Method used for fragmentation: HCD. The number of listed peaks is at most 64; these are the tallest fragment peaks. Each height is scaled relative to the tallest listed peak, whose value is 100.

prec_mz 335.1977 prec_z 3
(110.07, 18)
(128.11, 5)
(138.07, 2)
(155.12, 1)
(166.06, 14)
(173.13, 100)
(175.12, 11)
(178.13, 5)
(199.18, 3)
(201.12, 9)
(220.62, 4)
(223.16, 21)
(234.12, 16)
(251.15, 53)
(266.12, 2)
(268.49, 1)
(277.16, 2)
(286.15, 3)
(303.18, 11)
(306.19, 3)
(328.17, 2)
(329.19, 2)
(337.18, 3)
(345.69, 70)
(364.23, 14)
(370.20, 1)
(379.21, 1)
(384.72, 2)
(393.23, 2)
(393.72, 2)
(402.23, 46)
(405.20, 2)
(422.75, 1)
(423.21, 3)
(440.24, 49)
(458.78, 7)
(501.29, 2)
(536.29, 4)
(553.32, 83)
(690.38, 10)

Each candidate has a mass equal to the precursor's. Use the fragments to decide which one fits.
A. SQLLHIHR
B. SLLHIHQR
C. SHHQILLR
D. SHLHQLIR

The answer is B.

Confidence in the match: very high, 99%
Labelled peaks:
a2	173.13
y4	553.32
y5++	345.69
internal-LH	251.15
y3	440.24
y6++	402.23
internal-LH-CO	223.16
immonium H	110.07
internal-LLH	364.23
y1	175.12
y2	303.18
y5	690.38
b2	201.12
y7++	458.78
y4-NH3	536.29
y3++	220.62
y3-NH3	423.21
y5-NH3++	337.18
y7+++	306.19
y2-NH3	286.15
internal-HQ	266.12
parent-H2O+++	329.19
y4++	277.16
internal-LHIH	501.29
y6-NH3++	393.72
internal-IHQ	379.21
y6+++	268.49